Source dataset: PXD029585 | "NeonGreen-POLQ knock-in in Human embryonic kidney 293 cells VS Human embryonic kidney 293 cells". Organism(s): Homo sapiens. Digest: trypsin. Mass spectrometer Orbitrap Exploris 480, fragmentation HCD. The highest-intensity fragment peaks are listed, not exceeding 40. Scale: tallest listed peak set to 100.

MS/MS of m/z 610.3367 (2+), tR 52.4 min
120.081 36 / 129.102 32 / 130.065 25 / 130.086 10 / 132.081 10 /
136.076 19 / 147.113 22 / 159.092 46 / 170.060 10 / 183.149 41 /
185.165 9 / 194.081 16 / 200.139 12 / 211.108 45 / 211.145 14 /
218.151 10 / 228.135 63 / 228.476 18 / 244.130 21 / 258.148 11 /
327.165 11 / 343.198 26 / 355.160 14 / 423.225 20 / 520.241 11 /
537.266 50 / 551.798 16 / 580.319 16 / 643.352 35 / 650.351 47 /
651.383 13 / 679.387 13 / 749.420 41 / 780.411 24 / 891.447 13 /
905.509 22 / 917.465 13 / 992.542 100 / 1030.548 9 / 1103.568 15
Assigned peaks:
* 147.113 = y(1)
* 423.225 = y(3)
* 537.266 = y(4)
* 650.351 = y(5)
* 749.420 = y(6)
* 905.509 = y(8)
* 992.542 = y(9)
* 228.135 = b(2)
* 129.102 = y(1)-H2O
* 130.086 = y(1)-NH3
* 258.148 = y(2)-H2O
* 520.241 = y(4)-NH3
* 1103.568 = y(10)-NH3
* 551.798 = y(10)-H2O++
* 211.108 = b(2)-NH3
* 355.160 = b(4)-NH3
* 200.139 = a(2)
* 244.130 = internal SGV
* 343.198 = internal SGVV
* 120.081 = imm. F
Rank 1: VQSGVVINFEK (confidence 0.99)
Molecular formula: C55H90N14O17 | Calculated monoisotopic mass: 1218.6608 Da | Bond coverage: 7 of 10 | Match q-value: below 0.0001 | Measured neutral mass: 1218.659 Da | Residues whose order the peaks leave open: V1-Q2, G4-V5, F9-E10